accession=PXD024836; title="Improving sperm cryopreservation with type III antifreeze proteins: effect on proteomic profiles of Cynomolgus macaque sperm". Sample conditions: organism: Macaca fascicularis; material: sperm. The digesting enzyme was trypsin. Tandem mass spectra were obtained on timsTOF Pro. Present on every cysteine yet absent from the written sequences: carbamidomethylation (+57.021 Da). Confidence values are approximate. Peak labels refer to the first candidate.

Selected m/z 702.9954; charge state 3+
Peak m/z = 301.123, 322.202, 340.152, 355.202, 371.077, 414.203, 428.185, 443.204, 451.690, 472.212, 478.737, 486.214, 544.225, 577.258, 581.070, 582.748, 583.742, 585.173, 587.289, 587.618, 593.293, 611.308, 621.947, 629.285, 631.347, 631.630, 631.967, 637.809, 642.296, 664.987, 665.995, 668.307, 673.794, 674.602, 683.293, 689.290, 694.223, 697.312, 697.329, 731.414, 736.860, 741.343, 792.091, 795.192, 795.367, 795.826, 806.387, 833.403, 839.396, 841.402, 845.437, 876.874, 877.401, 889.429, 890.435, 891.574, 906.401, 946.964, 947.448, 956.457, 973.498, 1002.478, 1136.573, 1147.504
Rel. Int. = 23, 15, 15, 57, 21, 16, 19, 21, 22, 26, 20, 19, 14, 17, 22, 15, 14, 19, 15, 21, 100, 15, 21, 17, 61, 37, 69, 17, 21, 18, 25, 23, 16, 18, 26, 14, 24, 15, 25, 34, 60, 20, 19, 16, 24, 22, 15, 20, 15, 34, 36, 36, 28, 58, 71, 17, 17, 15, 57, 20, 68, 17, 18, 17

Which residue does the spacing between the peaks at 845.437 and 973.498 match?
The spacing of 128.061 matches glutamine (Q), whose residue mass is 128.059.

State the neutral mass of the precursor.
Multiplying (m/z − 1.00728) by 3 gives a neutral mass of 2105.964 Da.

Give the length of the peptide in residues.
Length: 18 residues.

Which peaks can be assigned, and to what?
mz,ion
355.20,y3
631.35,y5
845.44,y7
973.50,y8
1136.57,y9
736.86,y12++
889.43,y15++
593.29,y15+++
946.96,y16++
631.63,y16+++
486.21,b9++
689.29,b12++
795.37,b14++
956.46,y8-NH3
478.74,y8-NH3++
697.33,p-NH3+++
631.97,y16+++ M+1

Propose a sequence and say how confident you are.
DVDPAHAQHYQDVLYHAK
How sure: 99%
Close rivals: none in contention